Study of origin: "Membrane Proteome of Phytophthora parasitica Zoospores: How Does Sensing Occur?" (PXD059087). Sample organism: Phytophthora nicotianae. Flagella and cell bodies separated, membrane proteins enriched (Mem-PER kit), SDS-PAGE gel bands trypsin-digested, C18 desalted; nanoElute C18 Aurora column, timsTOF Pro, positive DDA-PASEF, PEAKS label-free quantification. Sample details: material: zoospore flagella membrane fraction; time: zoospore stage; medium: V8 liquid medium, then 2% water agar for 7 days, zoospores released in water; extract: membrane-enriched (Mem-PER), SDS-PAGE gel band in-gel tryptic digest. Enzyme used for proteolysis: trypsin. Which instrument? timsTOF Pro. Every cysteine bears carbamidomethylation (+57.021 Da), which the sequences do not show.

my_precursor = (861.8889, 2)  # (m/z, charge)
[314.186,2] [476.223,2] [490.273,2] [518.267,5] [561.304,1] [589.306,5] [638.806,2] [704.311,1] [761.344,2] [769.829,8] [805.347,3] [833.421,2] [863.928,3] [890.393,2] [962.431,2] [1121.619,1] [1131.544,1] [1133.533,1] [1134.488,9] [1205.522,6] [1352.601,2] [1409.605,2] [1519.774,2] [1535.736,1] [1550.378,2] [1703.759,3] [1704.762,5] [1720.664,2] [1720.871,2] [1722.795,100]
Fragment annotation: 518.27 [b5], 561.30 [a6], 589.31 [b6], 761.34 [b8], 769.83 [y14++], 805.35 [y15++], 890.39 [b9], 962.43 [y8], 1134.49 [y10], 1205.52 [y11], 1352.60 [y12], 1409.61 [y13]
Leading candidate: LAEGFAGDEELDAEEK
Est. probability: 99%
Modified residues: none
Calculated monoisotopic mass: 1721.7632 Da
Precursor mass error: +0.0 ppm
Measured neutral mass: 1721.763 Da